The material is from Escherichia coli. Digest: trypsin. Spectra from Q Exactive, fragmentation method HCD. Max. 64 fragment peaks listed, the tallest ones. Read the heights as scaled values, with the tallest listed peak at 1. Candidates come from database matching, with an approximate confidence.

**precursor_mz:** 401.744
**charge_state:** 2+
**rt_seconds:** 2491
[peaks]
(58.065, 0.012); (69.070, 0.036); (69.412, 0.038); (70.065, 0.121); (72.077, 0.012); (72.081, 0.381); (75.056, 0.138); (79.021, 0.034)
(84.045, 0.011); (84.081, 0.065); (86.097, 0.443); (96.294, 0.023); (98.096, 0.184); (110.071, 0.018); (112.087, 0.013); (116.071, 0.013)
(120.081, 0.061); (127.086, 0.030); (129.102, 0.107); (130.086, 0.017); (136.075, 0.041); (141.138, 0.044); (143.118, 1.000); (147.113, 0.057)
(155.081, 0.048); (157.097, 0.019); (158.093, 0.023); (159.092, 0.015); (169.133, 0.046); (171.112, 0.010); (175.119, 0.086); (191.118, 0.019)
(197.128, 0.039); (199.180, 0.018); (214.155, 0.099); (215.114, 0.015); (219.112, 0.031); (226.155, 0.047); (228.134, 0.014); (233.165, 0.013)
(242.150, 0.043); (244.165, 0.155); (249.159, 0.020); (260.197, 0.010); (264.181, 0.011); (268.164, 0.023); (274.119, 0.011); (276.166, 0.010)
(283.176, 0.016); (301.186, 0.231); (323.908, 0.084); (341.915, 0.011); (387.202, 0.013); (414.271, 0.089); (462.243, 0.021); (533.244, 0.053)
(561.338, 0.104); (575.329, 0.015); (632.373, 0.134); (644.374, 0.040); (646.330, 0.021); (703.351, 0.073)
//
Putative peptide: (+57.02)-IAFLGPK [very likely, 90%]
PTMs: carbamidomethylation on the N-terminus
Chemical formula: C39H63N9O9
Theoretical neutral mass: 801.4749 Da
Matched intensity: 64%
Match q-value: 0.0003
Taxon: Escherichia coli
Measured neutral mass: 801.473 Da
Residues the ladder does not order: none
Identified fragments: a1 at 143.12, imm. L/I at 86.10, y3 at 301.19, y2 at 244.17, y6 at 632.37, imm. P at 70.07, y1-18 at 129.10, y5 at 561.34, a2 at 214.16, y4 at 414.27, imm. K-17 at 84.08, imm. F at 120.08, y1 at 147.11, internal GP at 155.08, y2-18 at 226.16, b2 at 242.15, internal AF at 219.11, internal GP-28 at 127.09, internal LGP at 268.16, internal AF-28 at 191.12, y1-17 at 130.09, y3-18 at 283.18, b1 at 171.11